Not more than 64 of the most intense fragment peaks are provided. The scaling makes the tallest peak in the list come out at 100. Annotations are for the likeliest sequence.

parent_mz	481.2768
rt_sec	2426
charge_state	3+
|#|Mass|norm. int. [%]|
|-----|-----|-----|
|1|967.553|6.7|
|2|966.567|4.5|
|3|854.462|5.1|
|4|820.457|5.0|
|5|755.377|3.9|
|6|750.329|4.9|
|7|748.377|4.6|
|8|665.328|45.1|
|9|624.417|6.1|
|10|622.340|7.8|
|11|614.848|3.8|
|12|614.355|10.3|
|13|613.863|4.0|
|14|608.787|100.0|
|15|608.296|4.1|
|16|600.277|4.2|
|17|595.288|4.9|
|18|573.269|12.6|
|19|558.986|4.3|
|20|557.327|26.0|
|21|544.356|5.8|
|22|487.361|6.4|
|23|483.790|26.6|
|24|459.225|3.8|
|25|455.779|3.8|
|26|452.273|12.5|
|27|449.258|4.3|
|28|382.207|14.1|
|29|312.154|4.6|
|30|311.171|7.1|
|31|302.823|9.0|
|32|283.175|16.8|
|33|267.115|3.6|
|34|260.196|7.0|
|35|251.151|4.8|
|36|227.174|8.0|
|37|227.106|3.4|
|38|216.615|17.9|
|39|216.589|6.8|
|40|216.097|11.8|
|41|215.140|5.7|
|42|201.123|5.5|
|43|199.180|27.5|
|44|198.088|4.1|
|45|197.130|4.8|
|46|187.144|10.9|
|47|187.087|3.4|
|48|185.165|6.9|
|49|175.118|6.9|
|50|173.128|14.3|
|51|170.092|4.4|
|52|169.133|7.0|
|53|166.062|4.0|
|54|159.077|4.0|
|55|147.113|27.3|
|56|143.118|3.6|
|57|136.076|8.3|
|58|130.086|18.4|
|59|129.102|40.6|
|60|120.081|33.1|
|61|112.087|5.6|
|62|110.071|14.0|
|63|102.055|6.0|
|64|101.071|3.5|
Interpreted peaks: [(147.113, "y1"), (260.196, "y2"), (487.361, "y4"), (624.417, "y5"), (966.567, "y9"), (483.790, "y9 2+"), (557.327, "y10 2+"), (613.863, "y11 2+"), (216.097, "b3"), (129.102, "y1-H2O"), (130.086, "y1-NH3"), (198.088, "b3-H2O"), (311.171, "b4-H2O"), (102.055, "imm E"), (110.071, "imm H"), (120.081, "imm F")]
Shortlist: {"GGTLFGGEVHKVIK": "99%"}
PTMs: none | Chemical formula: C66H108N18O18 | Calculated monoisotopic mass: 1440.8089 Da | Mass error: -0.2 ppm | Intensity explained: 34% | Backbone bonds with an ion: 7 of 13 | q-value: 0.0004 | From protein: Lamina-associated polypeptide 2, isoforms alpha/zeta (Tmpo, Q61033) | Location: 674-687 | Residues the ladder does not order: G1-T3, G6-V9, K11-V12

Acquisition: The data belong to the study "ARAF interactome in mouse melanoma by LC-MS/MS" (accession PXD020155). The sample is from Mus musculus. Recorded for this sample: strain: NRAS-mutated mouse melanoma cells; material: cultured melanoma cells; medium: HAM F-12 with 10% fetal bovine serum; extract: anti-ARAF immunoprecipitation, on-bead tryptic digest. Protein digestion was performed with trypsin. Fragmentation was carried out by HCD, with Q Exactive HF-X as the instrument.